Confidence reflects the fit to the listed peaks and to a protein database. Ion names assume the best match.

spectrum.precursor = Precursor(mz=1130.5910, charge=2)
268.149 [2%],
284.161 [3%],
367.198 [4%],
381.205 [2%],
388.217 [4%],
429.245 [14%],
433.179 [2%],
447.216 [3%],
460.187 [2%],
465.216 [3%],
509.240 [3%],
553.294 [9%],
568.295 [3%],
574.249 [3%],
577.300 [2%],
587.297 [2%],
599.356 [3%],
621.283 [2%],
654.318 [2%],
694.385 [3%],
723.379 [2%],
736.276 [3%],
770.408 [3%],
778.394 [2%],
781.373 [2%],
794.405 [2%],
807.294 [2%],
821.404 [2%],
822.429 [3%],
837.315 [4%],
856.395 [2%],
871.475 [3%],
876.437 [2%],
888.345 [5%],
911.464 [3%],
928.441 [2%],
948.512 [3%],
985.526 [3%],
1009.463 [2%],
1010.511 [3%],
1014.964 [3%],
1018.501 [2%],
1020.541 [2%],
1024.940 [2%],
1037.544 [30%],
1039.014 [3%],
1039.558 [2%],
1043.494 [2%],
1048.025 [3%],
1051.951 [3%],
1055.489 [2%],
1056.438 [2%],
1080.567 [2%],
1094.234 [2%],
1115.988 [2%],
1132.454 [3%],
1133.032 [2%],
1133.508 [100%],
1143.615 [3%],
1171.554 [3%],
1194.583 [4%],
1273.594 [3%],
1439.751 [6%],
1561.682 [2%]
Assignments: y5 (429.245), y7 (599.356), y11 (985.526), y17^2 (770.408), y23^2 (1037.544), b3 (284.161), b6 (553.294), b9 (822.429), b11 (1020.541), y12-17 (1039.558), PPAT internal (367.198)
Top hit: SVPPATPATPTSPATVDAAVPGAGK (0.90)
Modified residues: none; Monoisotopic mass: 2259.1747 Da; Share of listed intensity explained: 24%; Backbone bonds with an ion: 9 of 24; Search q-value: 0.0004; Protein: Phostensin (PPP1R18, Q6NYC8); Location: 479-503; Observed mass: 2259.167 Da; Order taken from the database: S1-V2, P4-T6, P7-A8, P10-T11, S12-A14, T15-A18, A19-V20, P21-K25

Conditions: Sample source (organism): Homo sapiens. Sample details: material: esophagogastric junction tissue. Protease used: trypsin. Acquired on autoflex.